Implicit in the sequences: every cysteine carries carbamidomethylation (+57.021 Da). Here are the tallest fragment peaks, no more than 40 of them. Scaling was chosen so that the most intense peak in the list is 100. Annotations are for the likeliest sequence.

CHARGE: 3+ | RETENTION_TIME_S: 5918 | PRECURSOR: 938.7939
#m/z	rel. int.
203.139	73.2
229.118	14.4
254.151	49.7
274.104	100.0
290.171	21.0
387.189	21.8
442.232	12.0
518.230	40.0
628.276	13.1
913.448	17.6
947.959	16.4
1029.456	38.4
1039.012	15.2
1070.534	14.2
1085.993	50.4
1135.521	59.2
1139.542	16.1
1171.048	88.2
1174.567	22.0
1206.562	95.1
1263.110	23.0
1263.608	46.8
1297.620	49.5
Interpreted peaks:
203.14: y2 +AL
290.17: y3 +S
274.10: b3 +TGD
387.19: b4 +L
518.23: b5 +M
1029.46: b21^2
1085.99: b22^2 +I
1135.52: b23^2 +V
1171.05: b24^2 +A
1206.56: b25^2 +A
1263.11: b26^2 +L
628.28: b7-18
1297.62: b27-18^2
229.12: int DL
1263.61: b26^2 iso1
Top candidate: TGDLMGAEGGKPVSTAEM(ox)GDHIVAALSAL [85%]; else none of these [15%]
Backbone bonds with an ion: 10 of 28
Species: Paracoccus denitrificans
Neutral mass: 2813.360 Da
Order taken from the database: T1-D3, G6-H21, A28-L29

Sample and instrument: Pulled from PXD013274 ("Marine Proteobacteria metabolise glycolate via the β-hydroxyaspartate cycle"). The sample is from Paracoccus denitrificans PD1222. Conditions of this sample: strain: PD1222; material: cells; time: mid-exponential phase; extract: SDS lysate, tryptic peptides (SP3). Enzyme: trypsin. MS/MS acquired on Q Exactive.